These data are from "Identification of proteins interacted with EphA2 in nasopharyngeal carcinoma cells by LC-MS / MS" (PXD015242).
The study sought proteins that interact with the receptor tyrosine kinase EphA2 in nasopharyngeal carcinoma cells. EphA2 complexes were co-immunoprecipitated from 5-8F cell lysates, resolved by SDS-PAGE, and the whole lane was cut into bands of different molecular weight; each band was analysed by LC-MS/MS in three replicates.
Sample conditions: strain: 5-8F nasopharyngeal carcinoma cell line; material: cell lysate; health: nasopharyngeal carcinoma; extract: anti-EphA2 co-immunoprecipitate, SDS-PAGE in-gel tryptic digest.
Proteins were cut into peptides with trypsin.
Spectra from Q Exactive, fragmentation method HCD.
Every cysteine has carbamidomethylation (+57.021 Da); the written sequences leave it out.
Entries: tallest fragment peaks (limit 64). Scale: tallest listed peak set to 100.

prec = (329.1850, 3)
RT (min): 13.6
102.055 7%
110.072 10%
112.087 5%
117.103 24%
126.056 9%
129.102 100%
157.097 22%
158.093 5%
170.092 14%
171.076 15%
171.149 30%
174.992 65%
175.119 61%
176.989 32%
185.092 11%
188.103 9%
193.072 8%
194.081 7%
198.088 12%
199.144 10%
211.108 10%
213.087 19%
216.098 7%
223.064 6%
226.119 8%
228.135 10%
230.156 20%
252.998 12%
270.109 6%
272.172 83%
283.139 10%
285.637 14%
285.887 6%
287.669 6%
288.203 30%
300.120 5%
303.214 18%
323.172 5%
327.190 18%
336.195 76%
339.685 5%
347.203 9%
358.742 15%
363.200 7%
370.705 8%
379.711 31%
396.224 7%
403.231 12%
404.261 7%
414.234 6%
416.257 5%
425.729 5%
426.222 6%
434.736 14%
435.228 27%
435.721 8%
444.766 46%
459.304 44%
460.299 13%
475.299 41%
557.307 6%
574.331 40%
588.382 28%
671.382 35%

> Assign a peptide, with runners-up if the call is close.
VQSPDGVKR
Assignment confidence: very strong, 99%

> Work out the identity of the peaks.
imm(R-NH3) = 112.087, y1-NH3 = 158.093, y1 = 175.119, b2-NH3 = 211.108, b2 = 228.135, y4^2 = 230.156, PDG internal = 270.109, y5^2 = 287.669, SPD internal = 300.120, y2 = 303.214, y6-H2O^2 = 327.190, y6^2 = 336.195, y7-H2O^2 = 370.705, y7^2 = 379.711, y8-H2O^2 = 434.736, y8-NH3^2 = 435.228, y4 = 459.304, y5-NH3 = 557.307, y5 = 574.331, y6 = 671.382

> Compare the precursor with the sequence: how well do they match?
The computed m/z is 329.1857; the error is therefore -2.1 ppm.

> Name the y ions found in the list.
y1, y2, y4, y5, y6 and y7.

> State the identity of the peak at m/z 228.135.
The m/z 228.135 peak is b2, meaning the first 2 residues (VQ), charge 1+.

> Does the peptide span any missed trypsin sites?
The chain stayed uncut after K8, which makes 1.